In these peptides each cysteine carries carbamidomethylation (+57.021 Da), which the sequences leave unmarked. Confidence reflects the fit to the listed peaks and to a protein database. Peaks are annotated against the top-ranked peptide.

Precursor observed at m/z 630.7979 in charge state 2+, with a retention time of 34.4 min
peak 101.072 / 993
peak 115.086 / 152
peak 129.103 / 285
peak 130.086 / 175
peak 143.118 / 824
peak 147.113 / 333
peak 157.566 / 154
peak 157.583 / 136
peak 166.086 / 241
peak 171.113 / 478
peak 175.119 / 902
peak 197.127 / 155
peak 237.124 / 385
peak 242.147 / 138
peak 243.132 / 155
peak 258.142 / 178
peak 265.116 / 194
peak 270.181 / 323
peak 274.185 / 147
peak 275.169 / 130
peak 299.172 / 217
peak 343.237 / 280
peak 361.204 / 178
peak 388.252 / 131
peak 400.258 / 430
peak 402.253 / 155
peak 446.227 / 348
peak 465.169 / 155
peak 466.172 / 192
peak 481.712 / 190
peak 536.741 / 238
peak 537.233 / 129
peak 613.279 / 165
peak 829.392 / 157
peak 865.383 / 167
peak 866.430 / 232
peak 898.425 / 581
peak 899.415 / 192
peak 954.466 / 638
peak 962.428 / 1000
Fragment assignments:
* 147.113 = y1 +K
* 446.227 = y4 +PSD
* 865.383 = y8
* 962.428 = y9 +P
* 481.712 = y9++
* 171.113 = b2 +GI
* 299.172 = b3 +Q
* 129.103 = y1-H2O
* 130.086 = y1-NH3
* 898.425 = y9-CH4SO
* 536.741 = y10-H2O++
* 537.233 = y10-NH3++
* 143.118 = a2
* 101.072 = imm. Q
Proposed peptides:
* GIQPNGTM(+15.99)PSDK, fair, 80%
* something unlisted, speculative, 20%
Precursor neutral mass: 1259.581 Da

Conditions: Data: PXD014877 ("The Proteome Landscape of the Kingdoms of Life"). Experimental condition: organism: Gallus gallus; fraction: high-pH fraction 7. The proteins had been digested by trypsin. The instrument was Q Exactive, and the fragmentation method was HCD.